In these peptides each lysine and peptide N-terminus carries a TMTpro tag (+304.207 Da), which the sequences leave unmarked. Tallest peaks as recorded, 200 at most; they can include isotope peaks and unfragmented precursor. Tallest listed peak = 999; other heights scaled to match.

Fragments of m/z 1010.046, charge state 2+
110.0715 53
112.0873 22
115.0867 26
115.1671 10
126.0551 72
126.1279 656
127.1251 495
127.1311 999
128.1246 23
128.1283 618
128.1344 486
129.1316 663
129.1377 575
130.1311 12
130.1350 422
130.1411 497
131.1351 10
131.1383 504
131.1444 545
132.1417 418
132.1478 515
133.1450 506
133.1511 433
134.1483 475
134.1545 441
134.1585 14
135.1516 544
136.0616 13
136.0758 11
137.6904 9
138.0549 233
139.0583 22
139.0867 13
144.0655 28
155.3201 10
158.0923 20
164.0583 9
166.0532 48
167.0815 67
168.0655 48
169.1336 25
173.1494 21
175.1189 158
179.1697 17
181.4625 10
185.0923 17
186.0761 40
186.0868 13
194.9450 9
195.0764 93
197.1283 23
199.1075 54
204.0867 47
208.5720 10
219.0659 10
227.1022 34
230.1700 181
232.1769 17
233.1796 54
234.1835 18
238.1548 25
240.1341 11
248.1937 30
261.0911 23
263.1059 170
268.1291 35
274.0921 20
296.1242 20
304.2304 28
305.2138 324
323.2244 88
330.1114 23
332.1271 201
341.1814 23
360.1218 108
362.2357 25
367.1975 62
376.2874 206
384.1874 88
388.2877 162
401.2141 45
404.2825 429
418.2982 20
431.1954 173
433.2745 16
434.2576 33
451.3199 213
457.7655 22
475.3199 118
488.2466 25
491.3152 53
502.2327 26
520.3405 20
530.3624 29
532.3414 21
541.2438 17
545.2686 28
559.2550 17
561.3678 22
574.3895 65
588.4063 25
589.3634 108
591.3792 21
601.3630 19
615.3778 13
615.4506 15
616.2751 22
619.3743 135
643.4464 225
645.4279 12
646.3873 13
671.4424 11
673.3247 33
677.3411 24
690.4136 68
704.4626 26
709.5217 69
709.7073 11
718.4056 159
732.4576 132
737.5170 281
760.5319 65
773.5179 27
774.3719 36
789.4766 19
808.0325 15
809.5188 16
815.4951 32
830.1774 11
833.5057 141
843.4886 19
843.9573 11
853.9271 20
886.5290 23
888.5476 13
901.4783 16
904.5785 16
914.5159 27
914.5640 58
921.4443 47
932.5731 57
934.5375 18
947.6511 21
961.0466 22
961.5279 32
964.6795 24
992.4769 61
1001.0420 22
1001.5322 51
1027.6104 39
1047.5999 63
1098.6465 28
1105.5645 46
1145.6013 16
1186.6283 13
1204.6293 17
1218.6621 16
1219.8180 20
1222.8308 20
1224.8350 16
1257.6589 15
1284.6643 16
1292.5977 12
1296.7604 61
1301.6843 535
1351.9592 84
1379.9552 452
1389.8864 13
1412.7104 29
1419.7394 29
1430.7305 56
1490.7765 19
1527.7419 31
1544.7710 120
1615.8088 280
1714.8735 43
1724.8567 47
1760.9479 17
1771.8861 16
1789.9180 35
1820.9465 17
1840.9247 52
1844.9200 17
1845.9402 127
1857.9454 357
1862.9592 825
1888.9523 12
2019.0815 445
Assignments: 175.12: y1, 401.21: y3, 488.25: y4, 545.27: y5, 673.32: y6, 774.37: y7, 921.44: y8, 992.48: y9, 1105.56: y10, 1204.63: y11, 1301.68: y12, 1430.73: y13, 1544.77: y14, 1615.81: y15, 404.28: b1, 475.32: b2, 589.36: b3, 718.41: b4, 1027.61: b7, 1098.65: b8, 158.09: y1-NH3, 384.19: y3-NH3, 1186.63: y11-H2O, 1284.66: y12-NH3, 1412.71: y13-H2O, 1527.74: y14-NH3, 376.29: a1, 561.37: a3, 690.41: a4, 1001.04: p-H2O^2, 1001.53: p-NH3^2, 2019.08: p, 112.09: Imm-R-NH3, 305.21: whole tag, 126.13: reporter, 127.13: reporter, 127.13: reporter, 128.12: reporter, 128.13: reporter, 128.13: reporter, 129.13: reporter, 129.14: reporter, 130.13: reporter, 130.14: reporter, 130.14: reporter, 131.14: reporter, 131.14: reporter, 131.14: reporter, 132.14: reporter, 132.15: reporter, 133.15: reporter, 133.15: reporter, 134.15: reporter, 134.15: reporter, 134.16: reporter, 135.15: reporter
Hits:
1. VANEPVLAFTQGSPER - 99%
Mods: only the fixed ones
Monoisotopic mass: 2018.0757 Da
From protein: Delta-1-pyrroline-5-carboxylate dehydrogenase, mitochondrial (ALDH4A1, P30038)
Protein positions: 32-47
Neutral mass: 2018.077 Da

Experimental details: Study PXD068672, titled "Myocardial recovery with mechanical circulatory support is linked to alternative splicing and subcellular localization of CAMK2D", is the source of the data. Sampled organism(s): Homo sapiens. Experimental condition: material: left ventricular myocardium. Proteolysis was carried out with trypsin. The instrument was Q Exactive HF-X. The software merged each recognised isotope cluster into one peak at charge 1.